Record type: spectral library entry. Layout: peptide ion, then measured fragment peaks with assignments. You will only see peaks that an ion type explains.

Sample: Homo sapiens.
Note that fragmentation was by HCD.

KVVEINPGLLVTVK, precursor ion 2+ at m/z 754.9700
129.102 100 y1-H2O
147.114 17 y1
228.170 15 b2
268.165 8 int(PGL)
269.124 14 int(NPG)
309.227 15 b3-H2O
327.238 15 b3
347.229 29 y3
381.249 13 int(PGLL)
438.270 13 b4-H2O
446.297 19 y4
480.316 18 int(PGLLV)
541.372 14 y5-H2O
559.381 16 y5
569.367 25 b5
666.384 7 b6-NH3
683.410 18 b6
729.487 12 y7
826.538 86 y8
940.577 41 y9
950.563 18 b9
1053.671 29 y10
1063.639 16 b10
1182.703 26 y11
1281.775 39 y12
How sure: 99%

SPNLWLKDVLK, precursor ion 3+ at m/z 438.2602
129.102 45 y1-H2O
130.086 22 y1-NH3
147.113 37 y1
157.097 32 a2
159.092 15 imm(W)
185.092 14 b2
260.198 7 y2
325.187 13 int(PNL)
359.267 5 y3
409.248 100 y10^3+
412.221 5 b4
432.259 6 precursor-H2O^3+
432.586 5 precursor-NH3^3+
451.279 9 y7^2+
456.284 5 y4-H2O
474.293 14 y4
507.822 12 y8^2+
511.267 5 int(PNLW)
556.328 5 y9-NH3^2+
564.843 35 y9^2+
602.389 12 y5
604.855 4 y10-NH3^2+
613.368 29 y10^2+
715.471 13 y6
901.553 16 y7
How sure: 99%

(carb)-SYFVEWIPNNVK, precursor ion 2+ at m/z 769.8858
120.081 11 imm(F)
129.102 3 y1-H2O
130.086 3 y1-NH3
136.076 49 imm(Y)
147.113 5 y1
159.092 8 imm(W)
186.124 2 int(NV-CO)
212.103 9 int(PN)
214.118 2 int(NV)
219.149 8 int(FV-CO)
229.119 4 int(VE)
246.181 5 y2
247.144 7 int(FV)
266.113 3 a2
276.098 63 b2-H2O
283.144 7 int(YF-CO)
288.135 3 int(EW-CO)
294.109 36 b2
311.138 6 int(YF)
316.129 4 int(EW)
326.146 29 int(PNN)
328.161 2 int(NNV)
343.198 2 y3-NH3
360.224 10 y3
376.187 8 int(FVE)
410.207 3 int(YFV)
413.182 9 a3
415.196 5 int(VEW)
425.214 19 int(PNNV)
441.177 47 b3
457.242 3 y4-NH3
474.267 6 y4
539.249 3 int(YFVE)
540.246 18 b4
554.293 16 y5-NH3
571.320 100 y5
669.289 4 b5
684.403 14 y6
870.482 7 y7
999.527 9 y8
1098.593 4 y9
How sure: 99%

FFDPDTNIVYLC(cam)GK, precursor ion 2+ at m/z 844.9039
120.081 100 imm(F)
129.102 17 y1-H2O
136.076 12 imm(Y)
147.113 7 y1
185.092 13 int(DP-CO)
204.134 24 y2
213.087 27 int(DP)
216.098 5 int(TN)
228.134 8 int(NI)
235.108 7 int(FD-CO)
263.102 9 int(FD)
267.149 94 a2
295.144 19 b2
296.125 7 int(PDT-H2O)
314.135 11 int(PDT)
327.203 6 int(NIV)
328.114 10 int(DPD)
329.182 10 int(TNI)
346.156 7 y3-H2O
347.138 6 y3-NH3
364.165 68 y3
376.223 9 int(IVY)
410.170 24 b3
428.178 26 int(PDTN)
437.187 7 int(YLC(cam))
477.249 37 y4
490.268 5 int(NIVY)
541.261 28 int(PDTNI)
640.312 64 y5
739.382 46 y6
852.463 11 y7
966.510 11 y8
1067.560 12 y9
1182.583 9 y10
1279.637 22 y11
1394.663 7 y12
How sure: 99%